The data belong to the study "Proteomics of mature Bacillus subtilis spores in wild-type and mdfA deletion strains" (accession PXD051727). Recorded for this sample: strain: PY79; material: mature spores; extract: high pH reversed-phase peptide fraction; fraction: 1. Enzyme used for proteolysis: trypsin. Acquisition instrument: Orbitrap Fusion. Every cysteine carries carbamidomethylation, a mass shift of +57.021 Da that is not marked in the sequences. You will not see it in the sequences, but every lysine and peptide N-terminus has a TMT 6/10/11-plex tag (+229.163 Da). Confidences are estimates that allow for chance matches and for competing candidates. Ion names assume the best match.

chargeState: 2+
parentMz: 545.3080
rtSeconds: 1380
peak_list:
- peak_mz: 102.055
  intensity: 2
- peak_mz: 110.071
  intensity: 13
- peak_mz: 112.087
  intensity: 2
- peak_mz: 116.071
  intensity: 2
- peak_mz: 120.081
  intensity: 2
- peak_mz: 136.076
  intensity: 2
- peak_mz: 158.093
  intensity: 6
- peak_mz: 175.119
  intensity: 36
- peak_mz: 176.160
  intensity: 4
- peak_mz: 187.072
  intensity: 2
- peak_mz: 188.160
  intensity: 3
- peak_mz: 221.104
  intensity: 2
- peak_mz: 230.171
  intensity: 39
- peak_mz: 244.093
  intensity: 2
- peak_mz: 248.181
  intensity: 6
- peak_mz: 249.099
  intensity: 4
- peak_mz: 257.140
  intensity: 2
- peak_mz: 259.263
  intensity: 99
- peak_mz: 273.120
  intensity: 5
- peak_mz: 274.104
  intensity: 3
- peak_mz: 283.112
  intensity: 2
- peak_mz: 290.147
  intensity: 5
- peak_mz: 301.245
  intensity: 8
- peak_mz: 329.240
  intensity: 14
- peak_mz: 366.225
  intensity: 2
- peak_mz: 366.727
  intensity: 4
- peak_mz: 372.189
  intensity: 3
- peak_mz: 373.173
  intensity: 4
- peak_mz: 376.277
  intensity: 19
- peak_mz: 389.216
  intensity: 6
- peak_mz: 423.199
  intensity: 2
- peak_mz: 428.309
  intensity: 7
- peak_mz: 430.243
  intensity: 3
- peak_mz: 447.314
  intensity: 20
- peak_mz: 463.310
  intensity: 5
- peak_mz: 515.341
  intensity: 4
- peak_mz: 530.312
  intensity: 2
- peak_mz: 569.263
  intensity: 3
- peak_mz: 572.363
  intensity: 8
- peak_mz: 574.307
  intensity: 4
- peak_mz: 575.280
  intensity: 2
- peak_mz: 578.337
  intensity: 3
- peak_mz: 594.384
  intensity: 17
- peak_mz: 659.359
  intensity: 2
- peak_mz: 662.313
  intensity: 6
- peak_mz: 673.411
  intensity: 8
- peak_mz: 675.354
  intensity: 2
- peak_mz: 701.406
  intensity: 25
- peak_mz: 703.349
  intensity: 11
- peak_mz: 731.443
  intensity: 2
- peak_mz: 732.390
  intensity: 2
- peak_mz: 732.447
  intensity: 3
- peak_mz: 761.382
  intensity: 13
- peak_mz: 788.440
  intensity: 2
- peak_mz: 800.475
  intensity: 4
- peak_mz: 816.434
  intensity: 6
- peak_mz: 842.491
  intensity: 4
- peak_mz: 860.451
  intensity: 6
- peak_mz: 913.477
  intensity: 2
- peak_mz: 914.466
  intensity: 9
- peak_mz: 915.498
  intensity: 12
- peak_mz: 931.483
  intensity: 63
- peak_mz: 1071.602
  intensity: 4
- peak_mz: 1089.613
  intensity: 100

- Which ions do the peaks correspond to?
  y(1) at 175.119, y(2) at 290.147, y(3) at 389.216, y(5) at 575.280, y(6) at 662.313, y(7) at 761.382, b(1) at 329.240, b(2) at 428.309, b(3) at 515.341, b(4) at 572.363, b(5) at 701.406, b(6) at 800.475, b(7) at 915.498, y(1)-NH3 at 158.093, y(2)-NH3 at 273.120, y(3)-NH3 at 372.189, a(1) at 301.245, a(5) at 673.411, precursor at 1089.613, int. SGE at 274.104, int. VSGE at 373.173, imm E at 102.055, imm R-NH3 at 112.087, tag ion at 230.171

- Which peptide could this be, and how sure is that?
  VVSGEVDR
ID confidence: 0.99
Apparently also in the isolation window: QSEELVR (2+), giving b(3) at 574.307, b(4) at 703.349, y(6) at 732.390, b(5) at 816.434